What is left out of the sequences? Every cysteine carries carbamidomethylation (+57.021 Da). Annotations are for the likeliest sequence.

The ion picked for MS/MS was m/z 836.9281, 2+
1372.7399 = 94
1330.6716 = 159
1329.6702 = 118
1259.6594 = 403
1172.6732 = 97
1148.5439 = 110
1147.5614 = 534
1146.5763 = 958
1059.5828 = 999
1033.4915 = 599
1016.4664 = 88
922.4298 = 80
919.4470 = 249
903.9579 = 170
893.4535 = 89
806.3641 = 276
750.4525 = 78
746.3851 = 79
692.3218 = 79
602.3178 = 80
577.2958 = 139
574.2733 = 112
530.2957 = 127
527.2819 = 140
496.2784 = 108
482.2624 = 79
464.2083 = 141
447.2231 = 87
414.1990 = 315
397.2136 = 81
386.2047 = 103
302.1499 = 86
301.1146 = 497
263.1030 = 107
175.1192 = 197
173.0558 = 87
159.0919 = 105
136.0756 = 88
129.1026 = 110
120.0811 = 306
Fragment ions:
y1 +R: 175.12
y4 +SSD: 464.21
y5 +I: 577.30
y6 +N[Deamidated]: 692.32
y7 +N: 806.36
y8 +L: 919.45
y9 +N: 1033.49
y10 +L: 1146.58
y11 +I: 1259.66
y12 +L: 1372.74
b2 +GD: 173.06
b3 +Q: 301.11
b4 +L: 414.20
b5 +I: 527.28
y9-17: 1016.47
a4: 386.20
ID: GDQLILNLNN[Deamidated]ISSDR, high, 98%
Elemental formula: C69H117N21O27 | Share of listed intensity explained: 52% | Cleavages seen: 11 of 14 | Observed mass: 1671.842 Da | Residues whose order the peaks leave open: G1-D2, S12-D14

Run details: Sample from Homo sapiens. Experimental condition: material: lung tissue; clinical group: lung adenocarcinoma tumor; method: nanoLC-MS/MS, Q Exactive Plus, data-dependent, label-free. The protease here was trypsin. Acquired with HCD fragmentation.